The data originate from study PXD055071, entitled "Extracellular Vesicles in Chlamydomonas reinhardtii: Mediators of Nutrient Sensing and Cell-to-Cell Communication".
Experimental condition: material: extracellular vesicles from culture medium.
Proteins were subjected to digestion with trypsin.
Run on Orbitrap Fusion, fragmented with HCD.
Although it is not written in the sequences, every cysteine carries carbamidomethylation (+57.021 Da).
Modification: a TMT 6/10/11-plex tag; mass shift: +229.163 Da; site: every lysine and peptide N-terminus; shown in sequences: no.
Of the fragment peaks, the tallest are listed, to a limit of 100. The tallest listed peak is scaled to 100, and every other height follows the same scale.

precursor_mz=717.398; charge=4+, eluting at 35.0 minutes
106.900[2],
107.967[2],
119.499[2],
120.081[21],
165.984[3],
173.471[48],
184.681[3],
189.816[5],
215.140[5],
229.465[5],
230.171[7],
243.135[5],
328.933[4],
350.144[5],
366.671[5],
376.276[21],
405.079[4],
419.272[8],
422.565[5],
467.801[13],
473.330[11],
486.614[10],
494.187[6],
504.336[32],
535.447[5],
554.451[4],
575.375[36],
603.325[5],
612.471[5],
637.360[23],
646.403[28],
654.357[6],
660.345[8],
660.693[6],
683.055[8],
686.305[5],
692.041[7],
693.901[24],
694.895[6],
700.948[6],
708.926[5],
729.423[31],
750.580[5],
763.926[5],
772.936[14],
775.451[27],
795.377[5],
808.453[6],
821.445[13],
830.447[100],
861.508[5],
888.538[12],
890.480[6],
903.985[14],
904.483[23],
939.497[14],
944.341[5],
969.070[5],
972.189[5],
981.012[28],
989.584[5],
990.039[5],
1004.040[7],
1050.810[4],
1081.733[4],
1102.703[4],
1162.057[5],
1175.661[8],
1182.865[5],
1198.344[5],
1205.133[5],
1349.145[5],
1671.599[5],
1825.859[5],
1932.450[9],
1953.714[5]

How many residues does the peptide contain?
Number of residues: 20.

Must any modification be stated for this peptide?
None.

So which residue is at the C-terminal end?
K = lysine.

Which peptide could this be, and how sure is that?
{"KLEEAEDLASDFATLEAAQK": 0.99}

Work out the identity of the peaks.
830.45 is b11++ | 575.38 is y3 | 504.34 is y2 | 729.42 is b9++ | 981.01 is b14-H2O++ | 646.40 is y4 | 775.45 is y5 | 693.90 is b8++ | 637.36 is b7++ | 904.48 is b12++ isotope | 376.28 is y1 | 120.08 is Imm-F | 772.94 is b10++ | 939.50 is b13++ | 903.99 is b12++ | 821.45 is b11-H2O++ | 888.54 is y6 | 230.17 is whole tag | 989.58 is y7 | 990.04 is b14++ | 243.14 is LE internal | 215.14 is TL internal | 763.93 is b10-H2O++

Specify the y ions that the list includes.
y1, y2, y3, y4, y5, y6 and y7.

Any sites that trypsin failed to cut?
Total missed: 1 (after K1).